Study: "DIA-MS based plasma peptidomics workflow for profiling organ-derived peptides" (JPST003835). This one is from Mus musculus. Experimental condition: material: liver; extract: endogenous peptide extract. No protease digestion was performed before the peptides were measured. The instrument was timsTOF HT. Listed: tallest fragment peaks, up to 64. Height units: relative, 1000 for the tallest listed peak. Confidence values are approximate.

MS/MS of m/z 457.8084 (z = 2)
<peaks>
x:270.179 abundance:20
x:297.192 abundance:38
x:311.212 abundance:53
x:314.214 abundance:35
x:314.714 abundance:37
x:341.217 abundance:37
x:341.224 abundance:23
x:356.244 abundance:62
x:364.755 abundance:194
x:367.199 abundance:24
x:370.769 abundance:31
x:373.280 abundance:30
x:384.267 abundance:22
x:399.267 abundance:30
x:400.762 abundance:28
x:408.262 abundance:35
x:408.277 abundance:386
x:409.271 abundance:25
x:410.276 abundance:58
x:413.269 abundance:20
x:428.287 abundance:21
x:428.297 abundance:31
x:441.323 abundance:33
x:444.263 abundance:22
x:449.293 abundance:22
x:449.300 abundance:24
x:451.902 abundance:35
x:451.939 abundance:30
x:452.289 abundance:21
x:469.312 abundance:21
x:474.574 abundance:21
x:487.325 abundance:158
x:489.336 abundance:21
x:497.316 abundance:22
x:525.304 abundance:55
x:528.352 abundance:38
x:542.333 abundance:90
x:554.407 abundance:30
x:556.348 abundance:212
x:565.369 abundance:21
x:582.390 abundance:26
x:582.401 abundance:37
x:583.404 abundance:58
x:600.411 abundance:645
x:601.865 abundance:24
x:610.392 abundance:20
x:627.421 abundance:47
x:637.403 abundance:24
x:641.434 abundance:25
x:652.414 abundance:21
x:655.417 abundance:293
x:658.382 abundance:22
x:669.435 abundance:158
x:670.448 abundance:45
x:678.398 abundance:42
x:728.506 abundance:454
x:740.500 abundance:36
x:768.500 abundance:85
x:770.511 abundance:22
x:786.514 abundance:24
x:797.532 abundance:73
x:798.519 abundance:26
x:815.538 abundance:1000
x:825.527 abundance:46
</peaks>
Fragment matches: 297.19 b3-H2O | 341.22 LNI internal | 356.24 y6-NH3++ | 364.76 y6++ | 373.28 y3 | 399.27 y7-H2O++ | 408.28 y7++ | 410.28 b4-H2O | 428.29 b4 | 449.29 precursor-NH3++ | 469.31 y4-H2O | 487.33 y4 | 525.30 b5-NH3 | 542.33 b5 | 600.41 y5 | 627.42 a6 | 637.40 b6-H2O | 655.42 b6 | 728.51 y6 | 768.50 b7 | 797.53 y7-H2O | 798.52 y7-NH3 | 815.54 y7
Assignment: VSKLNILK (confidence 0.99)
Chemical formula: C42H79N11O11
Monoisotopic mass: 913.5961 Da
Intensity explained: 72%
Protein: Large ribosomal subunit protein uL4 (Rpl4, Q9D8E6)
Organism: Mus musculus
Neutral mass: 913.602 Da
Residues whose order the peaks leave open: none